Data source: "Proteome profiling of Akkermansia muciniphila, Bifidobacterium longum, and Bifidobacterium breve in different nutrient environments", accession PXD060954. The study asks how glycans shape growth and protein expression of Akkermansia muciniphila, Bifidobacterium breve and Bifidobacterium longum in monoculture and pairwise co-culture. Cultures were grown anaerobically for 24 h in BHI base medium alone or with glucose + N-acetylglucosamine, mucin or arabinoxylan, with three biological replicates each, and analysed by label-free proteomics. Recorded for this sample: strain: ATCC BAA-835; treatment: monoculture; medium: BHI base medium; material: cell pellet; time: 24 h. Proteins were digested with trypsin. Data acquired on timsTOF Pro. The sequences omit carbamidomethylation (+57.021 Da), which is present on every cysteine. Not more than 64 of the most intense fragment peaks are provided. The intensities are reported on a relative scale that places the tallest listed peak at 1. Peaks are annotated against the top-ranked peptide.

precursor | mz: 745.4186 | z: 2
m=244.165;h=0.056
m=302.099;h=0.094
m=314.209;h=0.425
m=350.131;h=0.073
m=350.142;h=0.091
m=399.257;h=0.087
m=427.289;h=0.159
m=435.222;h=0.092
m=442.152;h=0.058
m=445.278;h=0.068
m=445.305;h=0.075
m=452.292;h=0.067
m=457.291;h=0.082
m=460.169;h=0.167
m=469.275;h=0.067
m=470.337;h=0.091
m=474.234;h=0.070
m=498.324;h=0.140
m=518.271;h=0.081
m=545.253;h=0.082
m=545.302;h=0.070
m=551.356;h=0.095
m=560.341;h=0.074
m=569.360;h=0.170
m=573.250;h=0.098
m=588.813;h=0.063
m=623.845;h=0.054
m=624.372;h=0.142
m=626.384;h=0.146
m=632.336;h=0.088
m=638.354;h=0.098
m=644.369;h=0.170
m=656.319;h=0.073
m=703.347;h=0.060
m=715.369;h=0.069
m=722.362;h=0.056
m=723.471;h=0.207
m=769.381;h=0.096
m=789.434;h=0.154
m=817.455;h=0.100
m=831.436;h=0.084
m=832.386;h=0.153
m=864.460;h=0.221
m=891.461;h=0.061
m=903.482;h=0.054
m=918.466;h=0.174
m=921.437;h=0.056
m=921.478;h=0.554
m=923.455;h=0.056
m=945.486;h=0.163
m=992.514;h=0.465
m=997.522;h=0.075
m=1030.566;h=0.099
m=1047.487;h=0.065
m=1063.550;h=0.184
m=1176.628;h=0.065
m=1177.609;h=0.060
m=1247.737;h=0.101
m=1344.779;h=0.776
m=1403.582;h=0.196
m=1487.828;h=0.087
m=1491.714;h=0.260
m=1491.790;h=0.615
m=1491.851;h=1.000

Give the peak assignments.
314.21 -> b3, 427.29 -> b4, 498.32 -> b5, 545.30 -> y5, 551.36 -> b6-H2O, 569.36 -> b6, 588.81 -> y12++, 626.38 -> b7, 638.35 -> y13++, 644.37 -> y6, 789.43 -> y7-H2O, 864.46 -> y8, 921.48 -> y9, 992.51 -> y10, 1063.55 -> y11, 1176.63 -> y12

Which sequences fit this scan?
TLVLAAGGYVIDAAR
Probability correct: 99%
Probable co-eluting peptide: SADDALECIAQAVK, charge 2, m/z 745.86; its peaks: 445.28 -> y4, 460.17 -> b5, 573.25 -> b6, 918.47 -> y8